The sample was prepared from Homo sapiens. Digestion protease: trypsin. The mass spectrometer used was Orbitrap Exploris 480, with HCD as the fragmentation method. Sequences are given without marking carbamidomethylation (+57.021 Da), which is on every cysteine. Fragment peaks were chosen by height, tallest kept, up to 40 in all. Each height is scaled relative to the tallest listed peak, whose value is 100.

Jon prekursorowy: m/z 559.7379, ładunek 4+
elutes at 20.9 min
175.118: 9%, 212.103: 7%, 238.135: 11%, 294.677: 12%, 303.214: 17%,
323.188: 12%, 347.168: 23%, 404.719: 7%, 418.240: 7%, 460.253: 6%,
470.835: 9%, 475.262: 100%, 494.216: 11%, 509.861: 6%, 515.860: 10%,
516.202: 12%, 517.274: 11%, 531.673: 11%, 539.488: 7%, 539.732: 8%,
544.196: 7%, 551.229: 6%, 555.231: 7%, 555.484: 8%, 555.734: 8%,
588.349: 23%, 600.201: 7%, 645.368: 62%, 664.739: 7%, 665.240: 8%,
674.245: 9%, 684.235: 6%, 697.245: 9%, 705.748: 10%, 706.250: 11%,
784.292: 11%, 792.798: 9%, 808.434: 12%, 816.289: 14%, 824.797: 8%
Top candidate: QEFEVM[+15.9949]EDHAGTYGLGDRK with a calcium ion in place of two protons (+37.947 Da); the site is not settled
ID confidence: uncertain
Observed mass: 2234.922 Da
Matched peaks: 475.26 y4; 645.37 y6; 588.35 y5; 303.21 y2; 816.29 b14-NH3++; 808.43 y7; 294.68 y5++; 323.19 y6++; 238.14 y4++; 706.25 b12-NH3++; 705.75 b12-H2O++; 555.48 precursor-NH3++++; 824.80 b14++; 555.73 precursor-NH3++++ iso1; 600.20 b9++; 404.72 y7++; 555.23 precursor-H2O++++; 418.24 y3